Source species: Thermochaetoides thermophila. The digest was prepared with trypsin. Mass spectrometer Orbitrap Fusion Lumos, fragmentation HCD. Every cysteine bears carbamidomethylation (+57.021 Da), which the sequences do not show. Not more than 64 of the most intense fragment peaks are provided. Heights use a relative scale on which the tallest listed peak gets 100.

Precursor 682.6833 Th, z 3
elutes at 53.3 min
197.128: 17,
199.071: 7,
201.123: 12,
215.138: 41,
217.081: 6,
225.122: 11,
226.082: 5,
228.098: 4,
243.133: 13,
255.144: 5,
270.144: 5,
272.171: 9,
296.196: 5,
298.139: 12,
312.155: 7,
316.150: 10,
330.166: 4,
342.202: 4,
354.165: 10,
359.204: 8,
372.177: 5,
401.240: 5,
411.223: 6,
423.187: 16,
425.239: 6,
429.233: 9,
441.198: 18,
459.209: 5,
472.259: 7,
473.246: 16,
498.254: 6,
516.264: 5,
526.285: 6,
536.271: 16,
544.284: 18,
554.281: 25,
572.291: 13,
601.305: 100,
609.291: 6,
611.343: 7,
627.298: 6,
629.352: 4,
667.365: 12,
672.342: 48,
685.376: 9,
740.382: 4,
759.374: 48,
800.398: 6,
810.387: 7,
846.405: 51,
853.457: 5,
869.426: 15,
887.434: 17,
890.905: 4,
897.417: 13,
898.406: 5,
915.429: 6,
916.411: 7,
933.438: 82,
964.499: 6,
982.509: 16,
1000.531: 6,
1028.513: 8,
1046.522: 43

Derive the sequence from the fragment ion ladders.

Precursor record: m/z 682.6833 | charge 3+ | neutral mass 2045.028 Da.

y series, C-terminal residue first, counted from water plus a proton (19.018):
y2 272.171: +253.153 = perhaps P + R (order unknown)
y3 359.204: +87.033 = S
y4 473.246: +114.042 = N
y5 544.284: +71.038 = A
y6 601.305: +57.021 = G
y7 672.342: +71.037 = A
y8 759.374: +87.032 = S
y9 846.405: +87.031 = S
y10 933.438: +87.033 = S
y11 1046.522: +113.084 = L/I
Delta (MH+ - last y): 999.51 = a stretch that the mass alone does not identify

b series | from N-terminus | start H+ (1.007):
b2 243.133: +242.126 = perhaps E + L/I, or K + N (order unknown)
b3 372.177: +129.044 = E
b4 459.209: +87.032 = S
b5 572.291: +113.082 = L/I
b6 685.376: +113.085 = L/I
b7 800.398: +115.022 = D
b8 887.434: +87.036 = S

From b 887.434, y 1046.522 and the neutral mass: 113.09 = L/I

The steps fix (242.126 Da)ESLLDSLLSSSAGANS(253.153 Da), where a mass stands for residues that they leave open. Mass does not tell L from I, so L stands for either.

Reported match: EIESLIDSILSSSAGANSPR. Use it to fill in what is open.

242.126: EI, 242.127 by calculation
253.153: PR, 253.154 by calculation
The whole peptide comes to 2045.028 Da, against 2045.028 measured.

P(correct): 99%
Peak annotations: [(601.305, "y6"), (933.438, "y10"), (846.405, "y9"), (672.342, "y7"), (759.374, "y8"), (1046.522, "y11"), (215.138, "a2"), (554.281, "b5-H2O"), (441.198, "b4-H2O"), (544.284, "y5"), (887.434, "b8"), (473.246, "y4"), (982.509, "b9-H2O"), (869.426, "b8-H2O"), (243.133, "b2"), (572.291, "b5"), (298.139, "int. IDS-H2O"), (667.365, "b6-H2O"), (201.123, "int. SL"), (225.122, "b2-H2O"), (316.150, "int. IDS"), (354.165, "b3-H2O"), (272.171, "y2"), (429.233, "int. SLID"), (685.376, "b6"), (359.204, "y3"), (1028.513, "y11-H2O"), (916.411, "y10-NH3"), (312.155, "int. IES-H2O"), (199.071, "int. ES-H2O"), (915.429, "y10-H2O"), (800.398, "b7"), (217.081, "int. ES"), (401.240, "int. SILS"), (255.144, "y2-NH3"), (459.209, "b4"), (372.177, "b3"), (330.166, "int. IES"), (342.202, "int. LID")]